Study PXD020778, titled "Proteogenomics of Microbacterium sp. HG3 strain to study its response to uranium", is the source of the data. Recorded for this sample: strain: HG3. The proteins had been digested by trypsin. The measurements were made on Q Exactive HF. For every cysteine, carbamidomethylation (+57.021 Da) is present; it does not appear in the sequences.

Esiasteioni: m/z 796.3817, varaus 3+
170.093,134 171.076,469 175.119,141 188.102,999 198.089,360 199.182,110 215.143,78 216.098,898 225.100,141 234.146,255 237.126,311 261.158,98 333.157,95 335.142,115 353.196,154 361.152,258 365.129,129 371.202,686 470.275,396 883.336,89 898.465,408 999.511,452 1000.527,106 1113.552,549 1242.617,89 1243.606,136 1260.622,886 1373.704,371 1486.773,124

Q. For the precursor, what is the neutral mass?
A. 2386.123 Da [(m/z − 1.00728) × 3].

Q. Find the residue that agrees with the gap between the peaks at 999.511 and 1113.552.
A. Observed difference: 114.041. Matching residue: asparagine (N). Residue mass: 114.043.

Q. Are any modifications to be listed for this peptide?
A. No modification to report.

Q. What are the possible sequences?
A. NTYGTGCFLIFNTGEEIVHSK
P(correct): 99%

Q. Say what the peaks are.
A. 188.102 is a_2 | 198.089 is b_2-H2O | 216.098 is b_2 | 225.100 is int(HS) | 234.146 is y_2 | 261.158 is int(FL) | 353.196 is y_3-H2O | 361.152 is b_3-H2O | 365.129 is int(GCF) | 371.202 is y_3 | 470.275 is y_4 | 883.336 is b_8-H2O | 898.465 is y_8 | 999.511 is y_9 | 1113.552 is y_10 | 1242.617 is y_11-H2O | 1243.606 is y_11-NH3 | 1260.622 is y_11 | 1373.704 is y_12 | 1486.773 is y_13

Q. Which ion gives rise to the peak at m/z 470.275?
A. The identity of the m/z 470.275 peak is y_4: the last 4 residues (VHSK), charge 1+.

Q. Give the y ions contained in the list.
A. y2, y3, y4, y8, y9, y10, y11, y12 and y13.

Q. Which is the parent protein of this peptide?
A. Glycerol kinase GlpK (glpK, A0ACD4B1M4, Microbacterium maritypicum), residues 264 to 284.